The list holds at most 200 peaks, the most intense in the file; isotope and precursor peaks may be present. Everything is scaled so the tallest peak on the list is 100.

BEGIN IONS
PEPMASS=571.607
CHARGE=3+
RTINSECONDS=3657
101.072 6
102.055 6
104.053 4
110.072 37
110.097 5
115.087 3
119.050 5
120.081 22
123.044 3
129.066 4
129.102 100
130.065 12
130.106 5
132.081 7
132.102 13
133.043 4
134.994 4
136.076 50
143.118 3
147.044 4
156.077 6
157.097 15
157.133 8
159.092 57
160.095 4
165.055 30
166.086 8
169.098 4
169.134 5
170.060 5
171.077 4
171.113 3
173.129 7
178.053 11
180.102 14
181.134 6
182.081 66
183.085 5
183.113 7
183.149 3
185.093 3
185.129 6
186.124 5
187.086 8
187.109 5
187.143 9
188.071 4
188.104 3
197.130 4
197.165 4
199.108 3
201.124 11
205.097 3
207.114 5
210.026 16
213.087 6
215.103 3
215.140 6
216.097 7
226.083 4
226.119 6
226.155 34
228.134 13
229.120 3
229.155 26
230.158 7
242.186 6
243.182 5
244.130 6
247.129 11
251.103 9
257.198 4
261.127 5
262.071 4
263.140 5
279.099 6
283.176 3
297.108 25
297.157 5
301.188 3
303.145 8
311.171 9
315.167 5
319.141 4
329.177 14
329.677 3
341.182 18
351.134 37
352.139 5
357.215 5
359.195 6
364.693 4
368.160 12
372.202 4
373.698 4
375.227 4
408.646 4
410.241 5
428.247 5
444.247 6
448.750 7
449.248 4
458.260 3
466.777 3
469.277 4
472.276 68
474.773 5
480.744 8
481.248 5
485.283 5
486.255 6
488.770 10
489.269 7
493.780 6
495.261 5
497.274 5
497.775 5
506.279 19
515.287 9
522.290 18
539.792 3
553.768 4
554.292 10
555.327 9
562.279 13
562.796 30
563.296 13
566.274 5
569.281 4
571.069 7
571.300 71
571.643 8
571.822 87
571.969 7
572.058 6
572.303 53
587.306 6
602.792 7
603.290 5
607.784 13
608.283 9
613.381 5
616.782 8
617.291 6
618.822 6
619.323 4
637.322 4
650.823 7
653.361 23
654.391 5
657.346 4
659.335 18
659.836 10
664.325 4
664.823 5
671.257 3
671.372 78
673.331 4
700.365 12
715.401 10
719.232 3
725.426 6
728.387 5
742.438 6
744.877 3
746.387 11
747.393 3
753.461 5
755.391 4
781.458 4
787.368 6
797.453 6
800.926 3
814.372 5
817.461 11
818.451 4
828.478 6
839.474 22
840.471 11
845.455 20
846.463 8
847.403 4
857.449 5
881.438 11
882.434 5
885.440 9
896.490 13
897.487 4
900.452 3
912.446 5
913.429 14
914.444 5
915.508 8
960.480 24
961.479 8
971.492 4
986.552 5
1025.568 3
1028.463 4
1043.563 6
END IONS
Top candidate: NTRLKEDGGC[Carbamidomethyl]TIWY
Confidence in the match: 90%
Modifications: carbamidomethylation on C10; Formula: C74H113N21O24S; Explained intensity: 14%; Bond coverage: 9 of 13; Protein: ATP-dependent RNA helicase DDX1 (DDX1, Q92499); Location: 640-653; Taxon: Homo sapiens; Observed mass: 1711.799 Da; Stretches of unproven order: N1-T2, E6-D7, C10-T11
Matched peaks: 182.08 is y1, 368.16 is y2, 216.10 is b2, 372.20 is b3, 485.28 is b4, 613.38 is b5, 857.45 is b7, 971.49 is b9, 486.26 is b9++, 616.78 is b11++, 673.33 is b12++, 607.78 is b11-H2O++, 664.33 is b12-H2O++, 664.82 is b12-NH3++, 188.10 is a2, 102.06 is Imm-E, 133.04 is Imm-C(cam), 136.08 is Imm-Y, 159.09 is Imm-W, 160.10 is Imm-W isotope, 183.09 is y1 isotope, 608.28 is b11-H2O++ isotope

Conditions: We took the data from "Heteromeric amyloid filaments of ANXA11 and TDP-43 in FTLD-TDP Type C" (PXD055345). The sample derives from Homo sapiens. Experimental condition: material: prefrontal cortex, sarkosyl-insoluble filament extract; clinical group: FTLD-TDP type C; extract: sarkosyl-insoluble, chymotrypsin digest; fraction: 3. The peptides result from digestion with chymotrypsin. These are HCD spectra acquired on Q Exactive Plus.